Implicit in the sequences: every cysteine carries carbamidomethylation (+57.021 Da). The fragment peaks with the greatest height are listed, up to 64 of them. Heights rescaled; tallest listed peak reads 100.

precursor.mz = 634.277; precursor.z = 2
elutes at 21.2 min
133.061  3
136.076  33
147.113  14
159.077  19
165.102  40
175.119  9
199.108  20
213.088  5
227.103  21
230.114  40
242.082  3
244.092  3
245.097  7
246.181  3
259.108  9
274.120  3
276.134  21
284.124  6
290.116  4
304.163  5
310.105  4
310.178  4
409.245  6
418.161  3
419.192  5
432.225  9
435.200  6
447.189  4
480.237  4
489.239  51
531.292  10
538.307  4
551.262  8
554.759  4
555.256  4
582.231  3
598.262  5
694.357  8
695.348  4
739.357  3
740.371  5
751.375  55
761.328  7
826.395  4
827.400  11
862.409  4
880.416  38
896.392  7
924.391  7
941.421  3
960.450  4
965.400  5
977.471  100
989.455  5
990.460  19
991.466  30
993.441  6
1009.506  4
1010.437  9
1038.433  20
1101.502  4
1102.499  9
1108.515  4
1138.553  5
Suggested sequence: RYDYYYNPN
Probability correct: 99%
Not ruled out: none in contention
PTMs: none
Molecular formula: C59H74N14O18
Matched intensity: 18%
Cleavages seen: 6 of 8
Cleavage: one end was not made by the enzyme
Order not fixed by the main ion series: R1-D3
Interpreted peaks: 133.061 y1, 230.114 y2, 435.200 b3, 598.262 b4, 761.328 b5, 924.391 b6, 1038.433 b7, 213.088 y2-NH3, 896.392 a6, 1010.437 a7, 136.076 Imm-Y

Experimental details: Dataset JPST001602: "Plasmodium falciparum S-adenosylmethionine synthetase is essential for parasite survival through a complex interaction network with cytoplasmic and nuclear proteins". The sample: organism: Plasmodium falciparum; strain: NF54; extract: streptavidin pull-down of biotinylated proteins; method: nanoLC-MS/MS Orbitrap Exploris 480 DDA positive mode. Protease for the digest: trypsin. Note that fragmentation was by HCD.